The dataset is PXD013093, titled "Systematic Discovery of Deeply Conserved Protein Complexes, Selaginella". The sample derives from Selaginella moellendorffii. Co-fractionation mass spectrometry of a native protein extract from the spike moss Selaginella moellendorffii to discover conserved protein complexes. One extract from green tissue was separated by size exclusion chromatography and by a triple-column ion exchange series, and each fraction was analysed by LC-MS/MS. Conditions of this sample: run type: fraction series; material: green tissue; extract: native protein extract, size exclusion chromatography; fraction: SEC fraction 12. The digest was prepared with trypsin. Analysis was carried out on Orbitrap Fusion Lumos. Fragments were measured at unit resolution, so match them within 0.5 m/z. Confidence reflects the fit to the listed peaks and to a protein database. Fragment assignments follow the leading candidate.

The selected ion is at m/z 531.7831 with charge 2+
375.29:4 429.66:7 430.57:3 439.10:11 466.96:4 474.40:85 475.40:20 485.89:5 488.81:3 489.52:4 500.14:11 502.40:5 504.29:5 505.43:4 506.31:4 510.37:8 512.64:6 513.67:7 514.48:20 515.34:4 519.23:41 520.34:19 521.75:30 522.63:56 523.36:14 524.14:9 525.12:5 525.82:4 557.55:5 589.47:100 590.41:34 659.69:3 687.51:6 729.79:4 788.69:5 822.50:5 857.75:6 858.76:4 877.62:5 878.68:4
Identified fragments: {"589.47": "b6", "474.40": "y4", "522.63": "p-H2O++", "590.41": "b6 13C", "475.40": "y4 13C", "502.40": "b5", "375.29": "a4"}
Possible peptides:
1. GFTPVSDLAR (0.55)
2. anything else (0.45)
Measured neutral mass: 1061.552 Da